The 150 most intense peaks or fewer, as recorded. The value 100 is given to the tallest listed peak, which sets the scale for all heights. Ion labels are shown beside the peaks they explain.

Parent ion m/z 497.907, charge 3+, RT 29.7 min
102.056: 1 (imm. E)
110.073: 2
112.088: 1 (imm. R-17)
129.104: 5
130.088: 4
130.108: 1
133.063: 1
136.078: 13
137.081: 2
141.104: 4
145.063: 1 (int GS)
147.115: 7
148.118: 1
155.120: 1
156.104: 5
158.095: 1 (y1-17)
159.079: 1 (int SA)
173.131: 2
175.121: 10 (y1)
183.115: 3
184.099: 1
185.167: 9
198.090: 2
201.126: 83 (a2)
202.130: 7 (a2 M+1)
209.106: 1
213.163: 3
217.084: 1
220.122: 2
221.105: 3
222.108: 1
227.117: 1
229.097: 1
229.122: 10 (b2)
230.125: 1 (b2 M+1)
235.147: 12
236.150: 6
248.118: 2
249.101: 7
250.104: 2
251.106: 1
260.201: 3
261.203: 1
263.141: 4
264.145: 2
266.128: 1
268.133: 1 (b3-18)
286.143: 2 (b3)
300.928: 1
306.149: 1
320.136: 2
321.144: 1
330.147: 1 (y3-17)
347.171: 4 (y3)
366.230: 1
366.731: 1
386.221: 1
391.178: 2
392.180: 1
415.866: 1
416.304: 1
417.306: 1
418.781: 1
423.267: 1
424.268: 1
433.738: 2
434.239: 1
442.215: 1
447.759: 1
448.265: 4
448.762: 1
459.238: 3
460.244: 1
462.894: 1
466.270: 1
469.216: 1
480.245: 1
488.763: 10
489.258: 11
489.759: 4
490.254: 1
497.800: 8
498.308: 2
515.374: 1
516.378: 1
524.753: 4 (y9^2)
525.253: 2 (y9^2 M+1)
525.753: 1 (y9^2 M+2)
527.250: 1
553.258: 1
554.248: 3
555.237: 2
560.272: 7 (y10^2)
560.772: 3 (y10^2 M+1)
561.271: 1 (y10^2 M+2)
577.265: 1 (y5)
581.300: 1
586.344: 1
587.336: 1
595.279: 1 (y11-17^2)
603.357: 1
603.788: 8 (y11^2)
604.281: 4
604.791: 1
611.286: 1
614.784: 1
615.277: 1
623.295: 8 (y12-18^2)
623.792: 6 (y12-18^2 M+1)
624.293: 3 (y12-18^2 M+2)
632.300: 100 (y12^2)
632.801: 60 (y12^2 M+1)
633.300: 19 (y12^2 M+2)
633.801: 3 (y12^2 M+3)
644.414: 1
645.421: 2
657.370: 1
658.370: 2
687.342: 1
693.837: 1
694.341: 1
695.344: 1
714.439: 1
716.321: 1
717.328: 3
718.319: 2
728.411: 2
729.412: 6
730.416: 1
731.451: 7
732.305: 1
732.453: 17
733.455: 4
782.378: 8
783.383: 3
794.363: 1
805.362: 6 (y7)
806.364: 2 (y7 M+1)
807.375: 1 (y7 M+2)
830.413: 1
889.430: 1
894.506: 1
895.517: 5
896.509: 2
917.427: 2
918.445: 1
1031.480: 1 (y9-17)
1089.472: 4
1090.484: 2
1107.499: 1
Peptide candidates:
* DIGSASRPMTEGDR, 0.99
Chemical formula: C58H98N20O24S
Backbone bonds with an ion: 8 of 13
Taxon: Carnobacterium divergens
Measured neutral mass: 1490.699 Da
Order not fixed by the main ion series: D1-I2, S6-R7, P8-M9, T10-E11, G12-D13
Probable second peptide in the scan: VYSEVLRK (2+), giving y1 at 147.12, b2 at 263.14, y3 at 416.30, y4 at 515.37, y5 at 644.41, y6 at 731.45

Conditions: Conditions of this sample: material: bacterial cells; medium: meat simulation medium; time: exponential growth phase. Peptides were produced with trypsin as the protease. Note that the data were acquired on Q Exactive HF-X with HCD fragmentation.